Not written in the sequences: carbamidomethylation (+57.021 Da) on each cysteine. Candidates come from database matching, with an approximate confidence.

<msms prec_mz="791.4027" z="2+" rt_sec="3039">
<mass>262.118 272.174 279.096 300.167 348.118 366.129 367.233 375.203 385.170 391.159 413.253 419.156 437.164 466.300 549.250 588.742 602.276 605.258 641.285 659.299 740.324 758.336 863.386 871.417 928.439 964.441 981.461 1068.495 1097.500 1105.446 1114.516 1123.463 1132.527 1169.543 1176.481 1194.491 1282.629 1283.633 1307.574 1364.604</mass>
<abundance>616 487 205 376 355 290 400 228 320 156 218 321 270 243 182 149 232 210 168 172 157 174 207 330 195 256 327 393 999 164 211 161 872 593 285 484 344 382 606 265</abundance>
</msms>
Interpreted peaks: 1068.495 y7+, 1169.543 y8+ +T, 1282.629 y9+ +L, 300.167 b2+ +LW, 413.253 b3+ +L, 272.174 a2+, 1283.633 y9+ isotope
Possible sequences: {"LWLTFMYFFWK": "moderate"}

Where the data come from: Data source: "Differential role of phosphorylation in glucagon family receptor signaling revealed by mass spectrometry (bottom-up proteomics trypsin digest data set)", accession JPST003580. The sample under study is from Homo sapiens. Proteins were subjected to digestion with trypsin.